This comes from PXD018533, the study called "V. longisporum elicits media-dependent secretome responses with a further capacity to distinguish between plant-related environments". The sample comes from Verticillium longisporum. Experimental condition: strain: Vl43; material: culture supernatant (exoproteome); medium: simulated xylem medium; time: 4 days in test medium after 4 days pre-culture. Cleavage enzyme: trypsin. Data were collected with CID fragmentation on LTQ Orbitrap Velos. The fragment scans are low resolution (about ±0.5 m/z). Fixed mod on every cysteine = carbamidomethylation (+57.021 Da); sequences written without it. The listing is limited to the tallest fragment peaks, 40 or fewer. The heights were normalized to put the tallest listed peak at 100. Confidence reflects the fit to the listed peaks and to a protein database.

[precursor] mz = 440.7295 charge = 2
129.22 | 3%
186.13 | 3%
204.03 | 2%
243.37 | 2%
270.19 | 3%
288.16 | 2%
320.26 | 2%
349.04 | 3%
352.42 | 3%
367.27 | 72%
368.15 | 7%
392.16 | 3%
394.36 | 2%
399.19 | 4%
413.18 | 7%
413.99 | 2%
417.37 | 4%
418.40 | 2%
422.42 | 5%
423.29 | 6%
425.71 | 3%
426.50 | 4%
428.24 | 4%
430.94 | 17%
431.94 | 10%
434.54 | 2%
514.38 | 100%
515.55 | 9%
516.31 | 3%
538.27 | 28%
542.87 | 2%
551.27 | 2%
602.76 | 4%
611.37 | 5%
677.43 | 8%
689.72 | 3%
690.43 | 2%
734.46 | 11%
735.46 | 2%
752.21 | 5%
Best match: LREDYGK 0.99
Mods: none; Molecular formula: C38H61N11O13; Matched intensity: 61%; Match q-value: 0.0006; Measured neutral mass: 879.444 Da; Order not fixed by the main ion series: L1-R2, E3-D4
Fragment matches:
129.22 | 3% "y1-H2O+"
186.13 | 3% "y2-H2O+"
204.03 | 2% "unknown"
243.37 | 2% "unknown"
270.19 | 3% "b2+"
288.16 | 2% "unknown"
320.26 | 2% "unknown"
349.04 | 3% "unknown"
352.42 | 3% "unknown"
367.27 | 72% "y3+"
368.15 | 7% "y3+ isotope"
392.16 | 3% "unknown"
394.36 | 2% "unknown"
399.19 | 4% "unknown"
413.18 | 7% "unknown"
413.99 | 2% "unknown"
417.37 | 4% "unknown"
418.40 | 2% "unknown"
422.42 | 5% "unknown"
423.29 | 6% "unknown"
425.71 | 3% "unknown"
426.50 | 4% "unknown"
428.24 | 4% "unknown"
430.94 | 17% "unknown"
431.94 | 10% "unknown"
434.54 | 2% "unknown"
514.38 | 100% "b4+"
515.55 | 9% "b4+ isotope"
516.31 | 3% "unknown"
538.27 | 28% "unknown"
542.87 | 2% "unknown"
551.27 | 2% "unknown"
602.76 | 4% "unknown"
611.37 | 5% "y5+"
677.43 | 8% "b5+"
689.72 | 3% "unknown"
690.43 | 2% "unknown"
734.46 | 11% "b6+"
735.46 | 2% "b6+ isotope"
752.21 | 5% "unknown"